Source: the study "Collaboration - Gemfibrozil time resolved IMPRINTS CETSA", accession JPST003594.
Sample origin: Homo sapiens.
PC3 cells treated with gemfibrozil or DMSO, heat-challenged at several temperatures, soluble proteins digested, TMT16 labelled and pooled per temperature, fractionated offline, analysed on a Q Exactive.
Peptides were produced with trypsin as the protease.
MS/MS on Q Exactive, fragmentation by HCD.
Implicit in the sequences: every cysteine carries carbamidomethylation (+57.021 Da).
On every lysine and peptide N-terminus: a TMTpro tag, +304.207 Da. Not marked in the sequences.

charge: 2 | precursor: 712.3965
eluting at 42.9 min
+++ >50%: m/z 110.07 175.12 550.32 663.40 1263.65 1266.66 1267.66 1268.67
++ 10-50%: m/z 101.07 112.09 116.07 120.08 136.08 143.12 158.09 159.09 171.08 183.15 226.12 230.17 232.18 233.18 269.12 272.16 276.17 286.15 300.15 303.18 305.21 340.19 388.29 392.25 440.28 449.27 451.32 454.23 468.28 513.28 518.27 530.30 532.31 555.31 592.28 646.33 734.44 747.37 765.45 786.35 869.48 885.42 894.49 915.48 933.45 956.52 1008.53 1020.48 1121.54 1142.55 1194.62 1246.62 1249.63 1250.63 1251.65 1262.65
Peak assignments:
175.12,y1
303.18,y2
530.30,y4
869.48,y7
956.52,y8
468.28,b1
555.31,b2
765.45,b4
894.49,b5
1008.53,b6
158.09,y1-NH3
286.15,y2-NH3
513.28,y4-NH3
440.28,a1
340.19,internal-PIE
454.23,internal-PIEN
101.07,immonium Q
112.09,immonium R-NH3
136.08,immonium Y
305.21,cleaved tag
Assignment: YSPIENIQR [99%]
Calculated monoisotopic mass: 1422.7792 Da; Matched intensity: 32%; Bonds covered: 7 of 8; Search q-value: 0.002; Protein match: Catenin beta-1 (CTNNB1, P35222); Protein positions: 604-612; Precursor neutral mass: 1422.778 Da; Residues whose order the peaks leave open: P3-I4